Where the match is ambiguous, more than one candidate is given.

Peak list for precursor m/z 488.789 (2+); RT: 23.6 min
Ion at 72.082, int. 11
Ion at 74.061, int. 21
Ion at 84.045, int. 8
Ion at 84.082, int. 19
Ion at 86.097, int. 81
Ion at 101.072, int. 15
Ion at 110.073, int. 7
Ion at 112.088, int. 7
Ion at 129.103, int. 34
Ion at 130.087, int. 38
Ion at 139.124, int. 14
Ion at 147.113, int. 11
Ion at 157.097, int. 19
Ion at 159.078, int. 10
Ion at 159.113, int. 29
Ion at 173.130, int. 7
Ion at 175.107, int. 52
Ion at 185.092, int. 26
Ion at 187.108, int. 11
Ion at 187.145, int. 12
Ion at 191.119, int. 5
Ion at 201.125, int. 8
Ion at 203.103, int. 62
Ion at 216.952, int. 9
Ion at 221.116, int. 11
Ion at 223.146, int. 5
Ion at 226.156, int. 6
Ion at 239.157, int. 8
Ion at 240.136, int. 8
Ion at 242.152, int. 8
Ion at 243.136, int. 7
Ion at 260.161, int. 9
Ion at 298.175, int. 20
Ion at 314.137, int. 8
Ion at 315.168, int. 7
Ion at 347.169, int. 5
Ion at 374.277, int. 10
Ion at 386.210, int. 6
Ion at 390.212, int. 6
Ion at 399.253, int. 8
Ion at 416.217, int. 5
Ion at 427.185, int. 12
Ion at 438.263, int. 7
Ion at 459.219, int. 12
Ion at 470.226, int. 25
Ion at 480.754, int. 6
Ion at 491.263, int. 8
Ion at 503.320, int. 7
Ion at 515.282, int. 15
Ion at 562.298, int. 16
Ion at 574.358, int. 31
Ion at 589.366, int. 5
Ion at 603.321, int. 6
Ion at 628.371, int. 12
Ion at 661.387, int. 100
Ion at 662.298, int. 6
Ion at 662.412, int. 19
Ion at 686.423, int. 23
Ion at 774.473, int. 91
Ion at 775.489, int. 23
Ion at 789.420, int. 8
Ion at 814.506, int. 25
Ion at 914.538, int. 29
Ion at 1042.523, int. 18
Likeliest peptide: TTISAEKVK, probability 0.99
Modifications: none
Calculated monoisotopic mass: 975.5601 Da
Share of listed intensity explained: 57%
Bond coverage: 7 of 8
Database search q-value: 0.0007
Protein: Small subunit processome component 20 homolog (UTP20, O75691)
Ions assigned: 147.113 -> y1, 374.277 -> y3, 503.320 -> y4, 574.358 -> y5, 661.387 -> y6, 774.473 -> y7, 438.263 -> y8++, 203.103 -> b2, 129.103 -> y1-H2O, 130.087 -> y1-NH3, 185.092 -> b2-H2O, 298.175 -> b3-H2O, 74.061 -> a1, 175.107 -> a2, 159.078 -> SA internal, 173.130 -> IS-CO internal, 201.125 -> IS internal, 416.217 -> SAEK internal, 72.082 -> imm(V), 84.045 -> imm(E-H2O), 84.082 -> imm(K-NH3), 86.097 -> imm(L/I)
Probable co-eluting peptide: SVQVATSQR (2+), giving 187.108 -> b2, 315.168 -> b3, 390.212 -> y3, 562.298 -> y5, 789.420 -> y7

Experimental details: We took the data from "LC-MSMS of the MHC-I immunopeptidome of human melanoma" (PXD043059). Source organism: Homo sapiens. Recorded for this sample: extract: MHC class I immunoprecipitated peptides. Was there a digestion step? No, the peptides were measured without protease treatment. Data acquired on orbitrap.